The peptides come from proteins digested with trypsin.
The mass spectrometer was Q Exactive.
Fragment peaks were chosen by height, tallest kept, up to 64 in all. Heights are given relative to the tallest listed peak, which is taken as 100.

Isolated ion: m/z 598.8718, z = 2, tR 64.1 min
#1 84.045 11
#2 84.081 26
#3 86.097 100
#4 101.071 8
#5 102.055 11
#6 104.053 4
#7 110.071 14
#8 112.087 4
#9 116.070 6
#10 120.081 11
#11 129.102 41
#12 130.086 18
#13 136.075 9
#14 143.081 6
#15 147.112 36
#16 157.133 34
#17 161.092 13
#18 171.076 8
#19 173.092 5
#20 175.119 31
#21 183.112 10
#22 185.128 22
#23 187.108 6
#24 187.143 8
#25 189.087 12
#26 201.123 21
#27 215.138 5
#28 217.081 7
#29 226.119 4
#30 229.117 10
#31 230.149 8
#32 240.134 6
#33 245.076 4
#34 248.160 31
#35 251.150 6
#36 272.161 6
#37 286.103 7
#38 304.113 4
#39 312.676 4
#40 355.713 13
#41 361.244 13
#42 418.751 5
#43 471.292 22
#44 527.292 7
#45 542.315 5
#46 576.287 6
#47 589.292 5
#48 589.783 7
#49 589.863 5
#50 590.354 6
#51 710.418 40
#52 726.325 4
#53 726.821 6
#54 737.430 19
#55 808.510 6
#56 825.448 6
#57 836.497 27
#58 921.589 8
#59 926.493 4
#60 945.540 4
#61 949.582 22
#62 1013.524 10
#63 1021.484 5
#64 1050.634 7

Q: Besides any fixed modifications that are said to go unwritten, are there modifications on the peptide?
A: No, none.

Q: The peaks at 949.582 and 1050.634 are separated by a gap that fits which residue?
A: The residue mass of threonine (T) is 101.048, which matches the gap of 101.052.

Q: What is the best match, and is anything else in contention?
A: RLQEPIVLTK
Est. probability: 0.99
Runners-up: n/a

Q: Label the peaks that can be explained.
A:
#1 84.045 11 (imm. E-H2O)
#2 84.081 26 (imm. K-NH3)
#3 86.097 100 (imm. L/I)
#4 101.071 8 (imm. Q)
#5 102.055 11 (imm. E)
#6 104.053 4 (n/a)
#7 110.071 14 (n/a)
#8 112.087 4 (imm. R-NH3)
#9 116.070 6 (n/a)
#10 120.081 11 (n/a)
#11 129.102 41 (y1-H2O)
#12 130.086 18 (y1-NH3)
#13 136.075 9 (n/a)
#14 143.081 6 (n/a)
#15 147.112 36 (y1)
#16 157.133 34 (n/a)
#17 161.092 13 (n/a)
#18 171.076 8 (n/a)
#19 173.092 5 (n/a)
#20 175.119 31 (n/a)
#21 183.112 10 (n/a)
#22 185.128 22 (n/a)
#23 187.108 6 (n/a)
#24 187.143 8 (n/a)
#25 189.087 12 (n/a)
#26 201.123 21 (n/a)
#27 215.138 5 (n/a)
#28 217.081 7 (n/a)
#29 226.119 4 (n/a)
#30 229.117 10 (n/a)
#31 230.149 8 (y2-H2O)
#32 240.134 6 (n/a)
#33 245.076 4 (n/a)
#34 248.160 31 (y2)
#35 251.150 6 (n/a)
#36 272.161 6 (n/a)
#37 286.103 7 (n/a)
#38 304.113 4 (n/a)
#39 312.676 4 (b5++)
#40 355.713 13 (n/a)
#41 361.244 13 (y3)
#42 418.751 5 (b7++)
#43 471.292 22 (n/a)
#44 527.292 7 (b4)
#45 542.315 5 (n/a)
#46 576.287 6 (n/a)
#47 589.292 5 (n/a)
#48 589.783 7 (n/a)
#49 589.863 5 (p-H2O++)
#50 590.354 6 (p-NH3++)
#51 710.418 40 (n/a)
#52 726.325 4 (n/a)
#53 726.821 6 (n/a)
#54 737.430 19 (b6)
#55 808.510 6 (n/a)
#56 825.448 6 (n/a)
#57 836.497 27 (b7)
#58 921.589 8 (a8)
#59 926.493 4 (n/a)
#60 945.540 4 (n/a)
#61 949.582 22 (b8)
#62 1013.524 10 (n/a)
#63 1021.484 5 (n/a)
#64 1050.634 7 (b9)
Likely also present: ALSTDPAAPNLK (2+), giving b2 at 185.128, b3 at 272.161, y4 at 471.292, y7 at 710.418, y8 at 825.448, y9 at 926.493, y10 at 1013.524